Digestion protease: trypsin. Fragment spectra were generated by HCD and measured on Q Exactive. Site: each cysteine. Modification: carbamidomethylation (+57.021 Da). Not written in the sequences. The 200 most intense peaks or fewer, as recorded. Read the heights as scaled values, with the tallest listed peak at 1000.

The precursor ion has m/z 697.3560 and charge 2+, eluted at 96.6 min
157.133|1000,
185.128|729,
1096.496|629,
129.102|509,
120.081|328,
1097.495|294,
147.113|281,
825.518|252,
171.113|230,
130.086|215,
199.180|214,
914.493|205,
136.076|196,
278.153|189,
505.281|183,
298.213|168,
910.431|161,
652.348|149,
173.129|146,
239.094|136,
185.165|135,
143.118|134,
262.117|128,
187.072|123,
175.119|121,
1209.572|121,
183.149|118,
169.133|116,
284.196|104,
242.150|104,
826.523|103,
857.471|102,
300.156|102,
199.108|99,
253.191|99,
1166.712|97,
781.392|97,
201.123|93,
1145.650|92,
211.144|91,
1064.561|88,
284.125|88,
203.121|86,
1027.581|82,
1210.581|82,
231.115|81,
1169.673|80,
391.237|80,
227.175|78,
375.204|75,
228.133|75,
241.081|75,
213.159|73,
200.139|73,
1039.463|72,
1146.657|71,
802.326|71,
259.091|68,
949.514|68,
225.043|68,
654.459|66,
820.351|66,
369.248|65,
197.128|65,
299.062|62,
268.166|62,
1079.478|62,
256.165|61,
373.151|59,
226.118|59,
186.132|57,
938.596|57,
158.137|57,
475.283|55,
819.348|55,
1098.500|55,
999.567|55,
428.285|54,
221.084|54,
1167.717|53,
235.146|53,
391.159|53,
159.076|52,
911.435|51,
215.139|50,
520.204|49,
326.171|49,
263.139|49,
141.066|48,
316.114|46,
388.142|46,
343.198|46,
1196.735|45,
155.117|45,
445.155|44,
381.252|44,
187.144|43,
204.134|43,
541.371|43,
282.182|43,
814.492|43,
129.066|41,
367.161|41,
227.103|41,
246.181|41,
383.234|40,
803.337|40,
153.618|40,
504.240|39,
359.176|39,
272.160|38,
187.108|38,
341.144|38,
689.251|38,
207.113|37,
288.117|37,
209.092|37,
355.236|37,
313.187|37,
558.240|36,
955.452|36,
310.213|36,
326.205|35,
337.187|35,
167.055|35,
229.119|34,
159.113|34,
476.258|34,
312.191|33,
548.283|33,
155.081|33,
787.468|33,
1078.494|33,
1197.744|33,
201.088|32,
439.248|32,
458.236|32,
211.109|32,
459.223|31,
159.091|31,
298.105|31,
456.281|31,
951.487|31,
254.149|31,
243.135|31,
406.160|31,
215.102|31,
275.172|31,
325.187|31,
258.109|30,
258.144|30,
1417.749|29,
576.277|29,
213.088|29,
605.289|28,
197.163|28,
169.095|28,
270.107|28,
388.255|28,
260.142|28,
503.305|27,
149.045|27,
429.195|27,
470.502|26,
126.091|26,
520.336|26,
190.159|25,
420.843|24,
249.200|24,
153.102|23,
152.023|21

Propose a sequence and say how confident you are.
  ALIGEEEFNIMK, probability 0.99

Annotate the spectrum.
147.113 = y1 | 278.153 = y2 | 391.237 = y3 | 505.281 = y4 | 652.348 = y5 | 781.392 = y6 | 910.431 = y7 | 1096.496 = y9 | 1209.572 = y10 | 605.289 = y10 2+ | 185.128 = b2 | 298.213 = b3 | 355.236 = b4 | 129.102 = y1-H2O | 130.086 = y1-NH3 | 260.142 = y2-H2O | 1078.494 = y9-H2O | 1079.478 = y9-NH3 | 157.133 = a2 | 284.196 = int(LIG) | 298.105 = int(GEE-H2O) | 300.156 = int(IGE) | 316.114 = int(GEE) | 359.176 = int(NIM) | 373.151 = int(EFN-H2O) | 375.204 = int(FNI) | 391.159 = int(EFN) | 406.160 = int(EEF) | 429.195 = int(IGEE) | 445.155 = int(GEEE) | 520.204 = int(EEFN) | 120.081 = imm(F) | 158.137 = a2 M+1 | 186.132 = b2 M+1 | 911.435 = y7 M+1 | 1097.495 = y9 M+1 | 1098.500 = y9 M+2 | 1210.581 = y10 M+1
Probably mixed in: KVDIIPLEVIVR, 2+, precursor 697.44. Ions: 175.119 = y1 | 343.198 = b3 | 456.281 = b4 | 825.518 = y7 | 938.596 = y8 | 1166.712 = y10